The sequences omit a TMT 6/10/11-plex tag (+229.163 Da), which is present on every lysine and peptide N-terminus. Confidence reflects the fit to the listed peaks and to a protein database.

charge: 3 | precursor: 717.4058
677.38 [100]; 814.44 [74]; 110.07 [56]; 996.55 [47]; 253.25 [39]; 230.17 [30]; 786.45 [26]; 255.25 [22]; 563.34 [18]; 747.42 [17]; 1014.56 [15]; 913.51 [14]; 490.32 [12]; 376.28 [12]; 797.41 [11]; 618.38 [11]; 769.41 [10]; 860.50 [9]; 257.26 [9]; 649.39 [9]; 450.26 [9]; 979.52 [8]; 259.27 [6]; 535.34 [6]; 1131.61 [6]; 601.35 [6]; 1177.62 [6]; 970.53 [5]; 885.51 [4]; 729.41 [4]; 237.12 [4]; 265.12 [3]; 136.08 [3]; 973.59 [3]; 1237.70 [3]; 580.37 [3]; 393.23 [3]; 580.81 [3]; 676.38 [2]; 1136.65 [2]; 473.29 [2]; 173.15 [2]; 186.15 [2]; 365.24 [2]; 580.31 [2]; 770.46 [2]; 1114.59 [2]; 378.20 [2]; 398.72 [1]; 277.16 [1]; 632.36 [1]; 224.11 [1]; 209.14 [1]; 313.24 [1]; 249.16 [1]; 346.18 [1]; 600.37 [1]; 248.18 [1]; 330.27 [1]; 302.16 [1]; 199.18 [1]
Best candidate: YGLNHVTYLIEQNK, probability 99%
Precursor error: +0.9 ppm; Matched intensity: 80%; Bond coverage: 13 of 13; Neutral mass: 2149.196 Da; Stretches of unproven order: none
Assigned peaks: 110.07 imm(H) | 136.08 imm(Y) | 230.17 cleaved tag | 237.12 TY-CO internal | 249.16 YL-CO internal | 265.12 TY internal | 277.16 YL internal | 365.24 a1 | 376.28 y1 | 378.20 TYL internal | 393.23 b1 | 398.72 b5-H2O^2 | 450.26 b2 | 473.29 y2-NH3 | 490.32 y2 | 535.34 a3 | 563.34 b3 | 580.31 b8-H2O^2 | 600.37 y3-H2O | 601.35 y3-NH3 | 618.38 y3 | 649.39 a4 | 677.38 b4 | 729.41 y4-H2O | 747.42 y4 | 786.45 a5 | 797.41 b5-NH3 | 814.44 b5 | 860.50 y5 | 885.51 a6 | 913.51 b6 | 973.59 y6 | 996.55 b7-H2O | 1014.56 b7 | 1136.65 y7 | 1177.62 b8 | 1237.70 y8

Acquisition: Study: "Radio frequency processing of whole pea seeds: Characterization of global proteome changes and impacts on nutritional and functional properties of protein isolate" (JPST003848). Sample organism: Lathyrus oleraceus subsp. oleraceus. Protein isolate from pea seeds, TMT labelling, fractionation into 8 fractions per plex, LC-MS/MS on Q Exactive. Peptides were produced with trypsin as the protease. Measurements were performed with Q Exactive as the instrument.